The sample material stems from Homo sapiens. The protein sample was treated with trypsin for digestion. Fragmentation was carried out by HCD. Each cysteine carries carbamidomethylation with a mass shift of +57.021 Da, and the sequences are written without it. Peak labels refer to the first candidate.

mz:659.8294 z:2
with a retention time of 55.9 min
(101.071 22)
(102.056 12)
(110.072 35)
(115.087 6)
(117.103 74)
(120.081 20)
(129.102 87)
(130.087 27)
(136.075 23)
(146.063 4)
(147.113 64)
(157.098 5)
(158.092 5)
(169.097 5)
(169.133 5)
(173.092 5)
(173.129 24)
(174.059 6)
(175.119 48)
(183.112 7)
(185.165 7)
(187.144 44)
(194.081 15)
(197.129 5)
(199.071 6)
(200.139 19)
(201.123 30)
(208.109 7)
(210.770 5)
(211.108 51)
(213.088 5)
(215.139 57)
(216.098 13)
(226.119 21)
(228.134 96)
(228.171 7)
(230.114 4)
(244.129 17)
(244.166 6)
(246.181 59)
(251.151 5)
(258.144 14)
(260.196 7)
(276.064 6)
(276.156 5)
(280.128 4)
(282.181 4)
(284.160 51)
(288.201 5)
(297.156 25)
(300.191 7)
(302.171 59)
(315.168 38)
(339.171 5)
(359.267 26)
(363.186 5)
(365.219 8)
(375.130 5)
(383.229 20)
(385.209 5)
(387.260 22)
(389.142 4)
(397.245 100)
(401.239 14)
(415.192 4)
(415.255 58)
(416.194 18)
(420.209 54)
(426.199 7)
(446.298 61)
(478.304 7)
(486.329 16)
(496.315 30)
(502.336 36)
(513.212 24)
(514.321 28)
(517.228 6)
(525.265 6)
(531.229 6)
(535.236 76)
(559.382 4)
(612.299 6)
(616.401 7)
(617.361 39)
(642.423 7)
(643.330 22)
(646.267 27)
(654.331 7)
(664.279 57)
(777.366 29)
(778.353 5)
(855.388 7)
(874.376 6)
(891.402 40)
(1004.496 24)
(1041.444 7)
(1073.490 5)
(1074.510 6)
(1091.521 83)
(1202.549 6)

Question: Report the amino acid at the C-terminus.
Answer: Lysine [K].

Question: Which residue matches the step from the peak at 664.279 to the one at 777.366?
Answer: The gap amounts to 113.087; the matching residue is leucine or isoleucine (L/I) at residue mass 113.084.

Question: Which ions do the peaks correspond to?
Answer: Imm-Q at 101.07, Imm-E at 102.06, y1-H2O at 129.10, y1-NH3 at 130.09, y1 at 147.11, a2 at 200.14, b2-NH3 at 211.11, b2 at 228.13, y2-H2O at 258.14, y2 at 276.16, b3-H2O at 297.16, b3 at 315.17, y3 at 363.19, y4 at 420.21, y5-H2O at 517.23, b5-NH3 at 525.27, y5 at 535.24, y6-H2O at 646.27, y6 at 664.28, y7 at 777.37, y8-NH3 at 874.38, y8 at 891.40, y9 at 1004.50, y10 at 1091.52, y11-NH3 at 1202.55

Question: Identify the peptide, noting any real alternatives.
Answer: {"VQSLNIEN[+0.9840]GSEK": "firm, 99%"}

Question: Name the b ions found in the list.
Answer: b2 and b3.

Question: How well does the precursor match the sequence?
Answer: The theoretical value, m/z 659.8279, yields a relative error of +2.3 ppm.

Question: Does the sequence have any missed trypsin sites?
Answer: Zero missed sites.